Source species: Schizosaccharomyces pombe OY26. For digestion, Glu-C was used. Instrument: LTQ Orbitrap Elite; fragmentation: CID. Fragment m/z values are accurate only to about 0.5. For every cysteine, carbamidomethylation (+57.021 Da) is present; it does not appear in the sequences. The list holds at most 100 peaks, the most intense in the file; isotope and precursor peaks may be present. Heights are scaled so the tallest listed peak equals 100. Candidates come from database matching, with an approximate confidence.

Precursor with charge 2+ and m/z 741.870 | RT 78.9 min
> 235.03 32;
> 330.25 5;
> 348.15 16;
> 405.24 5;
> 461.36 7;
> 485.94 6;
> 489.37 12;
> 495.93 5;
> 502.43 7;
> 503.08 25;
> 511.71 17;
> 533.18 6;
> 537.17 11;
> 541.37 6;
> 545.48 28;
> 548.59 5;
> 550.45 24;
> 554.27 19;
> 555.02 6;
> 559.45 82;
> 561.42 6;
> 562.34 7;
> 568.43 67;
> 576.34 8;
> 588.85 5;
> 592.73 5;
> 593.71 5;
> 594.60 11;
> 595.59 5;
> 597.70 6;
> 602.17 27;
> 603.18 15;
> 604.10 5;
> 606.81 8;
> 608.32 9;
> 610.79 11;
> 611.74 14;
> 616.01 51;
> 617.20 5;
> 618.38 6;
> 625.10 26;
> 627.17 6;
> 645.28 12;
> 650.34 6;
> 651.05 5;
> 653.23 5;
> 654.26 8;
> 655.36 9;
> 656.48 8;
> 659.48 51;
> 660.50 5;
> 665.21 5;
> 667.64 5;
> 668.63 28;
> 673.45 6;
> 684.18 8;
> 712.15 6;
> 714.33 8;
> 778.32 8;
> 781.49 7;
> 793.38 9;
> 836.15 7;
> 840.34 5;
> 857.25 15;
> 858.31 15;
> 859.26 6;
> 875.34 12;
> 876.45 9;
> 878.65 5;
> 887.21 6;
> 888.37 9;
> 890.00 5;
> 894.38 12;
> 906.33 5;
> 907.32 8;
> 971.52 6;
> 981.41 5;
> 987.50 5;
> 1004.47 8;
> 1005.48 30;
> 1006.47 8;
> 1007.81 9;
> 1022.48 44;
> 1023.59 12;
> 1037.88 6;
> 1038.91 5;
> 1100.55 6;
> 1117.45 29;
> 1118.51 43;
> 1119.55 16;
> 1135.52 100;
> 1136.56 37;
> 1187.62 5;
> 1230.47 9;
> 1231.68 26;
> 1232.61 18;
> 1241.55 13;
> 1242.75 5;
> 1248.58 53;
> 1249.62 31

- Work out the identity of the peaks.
  235.03 y2
348.15 y3
461.36 y4
608.32 y5
1241.55 y11
673.45 b6
875.34 b8
1022.48 b9
511.71 b9++
1135.52 b10
568.43 b10++
1248.58 b11
907.32 y8-H2O
541.37 b5-NH3
655.36 b6-H2O
1004.47 b9-H2O
1005.48 b9-NH3
1117.45 b10-H2O
1118.51 b10-NH3
645.28 a6
1006.47 b9-NH3 isotope
1023.59 b9 isotope
1119.55 b10-NH3 isotope
1136.56 b10 isotope
1242.75 y11 isotope
1249.62 b11 isotope

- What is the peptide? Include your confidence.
  QITKSDSDFIISE, 99%

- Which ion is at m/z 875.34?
  m/z 875.34 is assigned as b8, that is, the first 8 residues (QITKSDSD), charge 1+.